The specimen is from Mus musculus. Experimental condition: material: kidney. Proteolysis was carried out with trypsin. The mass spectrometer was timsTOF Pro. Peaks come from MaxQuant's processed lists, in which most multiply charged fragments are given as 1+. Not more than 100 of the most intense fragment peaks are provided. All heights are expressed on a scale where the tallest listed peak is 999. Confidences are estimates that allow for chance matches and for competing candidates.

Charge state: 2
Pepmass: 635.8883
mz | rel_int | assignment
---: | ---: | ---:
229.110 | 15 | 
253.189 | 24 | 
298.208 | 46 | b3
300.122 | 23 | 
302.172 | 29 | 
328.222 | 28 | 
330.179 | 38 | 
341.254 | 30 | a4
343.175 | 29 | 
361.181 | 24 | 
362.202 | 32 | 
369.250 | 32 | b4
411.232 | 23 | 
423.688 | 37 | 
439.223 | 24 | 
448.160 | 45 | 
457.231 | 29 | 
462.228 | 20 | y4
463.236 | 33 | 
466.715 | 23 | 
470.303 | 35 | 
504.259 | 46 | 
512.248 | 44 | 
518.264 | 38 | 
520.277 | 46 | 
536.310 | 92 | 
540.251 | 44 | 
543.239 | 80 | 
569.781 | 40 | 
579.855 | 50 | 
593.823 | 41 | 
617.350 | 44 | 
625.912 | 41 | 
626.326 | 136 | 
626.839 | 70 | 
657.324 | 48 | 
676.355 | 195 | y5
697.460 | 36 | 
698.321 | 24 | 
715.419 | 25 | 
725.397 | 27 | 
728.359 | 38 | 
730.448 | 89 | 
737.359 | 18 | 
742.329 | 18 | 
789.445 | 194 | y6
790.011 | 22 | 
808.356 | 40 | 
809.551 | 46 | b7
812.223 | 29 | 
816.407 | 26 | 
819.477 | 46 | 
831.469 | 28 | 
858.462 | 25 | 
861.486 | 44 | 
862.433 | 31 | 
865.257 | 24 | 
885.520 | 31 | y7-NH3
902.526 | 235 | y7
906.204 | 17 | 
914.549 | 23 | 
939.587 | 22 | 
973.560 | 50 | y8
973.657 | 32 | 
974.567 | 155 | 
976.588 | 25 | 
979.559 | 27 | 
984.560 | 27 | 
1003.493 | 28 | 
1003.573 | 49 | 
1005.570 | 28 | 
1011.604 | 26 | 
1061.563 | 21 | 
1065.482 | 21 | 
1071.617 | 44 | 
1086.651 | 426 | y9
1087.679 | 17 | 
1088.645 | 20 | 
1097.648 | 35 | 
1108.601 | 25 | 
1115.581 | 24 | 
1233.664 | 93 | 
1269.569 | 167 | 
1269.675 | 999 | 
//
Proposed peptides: {"IAIALLK[hydroxyisobutyryl]EASR": "45%", "IAIALIK[hydroxyisobutyryl]EASR": "45%"}
The I/L forms fit the peaks equally well.
Observed mass: 1269.762 Da